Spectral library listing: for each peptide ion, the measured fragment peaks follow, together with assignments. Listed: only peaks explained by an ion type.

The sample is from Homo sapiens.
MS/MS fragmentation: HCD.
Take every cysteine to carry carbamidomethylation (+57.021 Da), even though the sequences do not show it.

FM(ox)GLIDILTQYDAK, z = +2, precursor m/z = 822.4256
1066.5444   999 <y9+>
1179.6227   998 <y10+>
295.1114   949 <b2+>
120.0809   818 <imm F>
1349.7354   739 <y12+>
352.1320   701 <b3+>
437.2213   492 <a4+>
838.4263   481 <y7+>
725.3438   479 <y6+>
465.2174   385 <b4+>
136.0757   385 <imm Y>
951.5169   219 <y8+>
171.1128   184 <int GL>
218.1495   165 <y2+>
147.1131   165 <y1+>
143.1179   159 <int GL-CO>
496.2405   144 <y4+>
624.2984   139 <y5+>
129.1023   138 <y1-H2O+>
318.1479   129 <int M(ox)GL>
231.1147   127 <b2-CH4SO+>
200.1389   102 <y2-H2O+>
Chance of being right: 99%

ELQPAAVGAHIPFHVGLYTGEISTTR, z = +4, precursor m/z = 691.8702
1197.6211   999 <y11+>
215.1406   874 <a2+>
798.7628   797 <y23+++>
353.1846   770 <b3-H2O+>
225.1250   719 <b2-H2O+>
864.4477   714 <y8+>
464.2498   638 <y4+>
763.3992   604 <y7+>
1027.5138   538 <y9+>
240.1360   410 <int PAA>
839.4368   396 <y15++>
110.0724   381 <imm H>
577.3347   360 <y5+>
1296.6851   299 <y12+>
242.1519   280 <int LQ>
766.4227   248 <b8+>
1678.8763   231 <y15+ isotope>
169.0983   229 <int PA>
243.1350   216 <b2+>
1677.8776   202 <y15+>
136.0768   191 <imm Y>
1140.6001   186 <y10+>
371.1948   167 <b3+>
141.1033   149 <int PA-CO>
377.2183   148 <y3+>
266.1267   148 <int GAH>
129.0669   140 <int GA>
201.1248   138 <int IS>
339.2063   135 <int LQP>
379.2094   132 <int GAHI>
706.3784   128 <y6+>
175.1203   117 <y1+>
Chance of being right: 99%